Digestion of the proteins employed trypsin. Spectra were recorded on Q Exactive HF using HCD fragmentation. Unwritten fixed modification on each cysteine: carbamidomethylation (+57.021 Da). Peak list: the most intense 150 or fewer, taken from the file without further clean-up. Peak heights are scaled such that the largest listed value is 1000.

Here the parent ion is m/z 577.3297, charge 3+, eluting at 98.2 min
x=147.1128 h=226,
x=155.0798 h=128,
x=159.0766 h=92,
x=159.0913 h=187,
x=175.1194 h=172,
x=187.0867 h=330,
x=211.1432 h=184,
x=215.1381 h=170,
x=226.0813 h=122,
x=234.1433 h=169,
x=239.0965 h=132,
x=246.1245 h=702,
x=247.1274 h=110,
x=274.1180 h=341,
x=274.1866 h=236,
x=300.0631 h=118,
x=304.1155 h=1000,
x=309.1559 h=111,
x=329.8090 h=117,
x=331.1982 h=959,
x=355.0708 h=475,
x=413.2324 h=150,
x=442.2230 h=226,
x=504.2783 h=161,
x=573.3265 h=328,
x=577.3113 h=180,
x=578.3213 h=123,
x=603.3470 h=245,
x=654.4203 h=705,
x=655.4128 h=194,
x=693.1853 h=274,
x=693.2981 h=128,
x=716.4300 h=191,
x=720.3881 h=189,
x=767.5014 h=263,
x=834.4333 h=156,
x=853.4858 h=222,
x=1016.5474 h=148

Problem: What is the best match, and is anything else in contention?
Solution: KLIDALIENFLEPSK
Probability: 0.99

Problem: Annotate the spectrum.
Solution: {"147.11": "y1", "234.14": "y2", "331.20": "y3", "442.22": "y4-H2O", "573.33": "y5", "654.42": "b6", "720.39": "y6", "767.50": "b7", "834.43": "y7"}
Probably mixed in: SWNDPLYHLVTEVR (3+), giving y1 175.12, b2 274.12, y2 274.19, y4 504.28, y5 603.35, y6 716.43, y7 853.49, y8 1016.55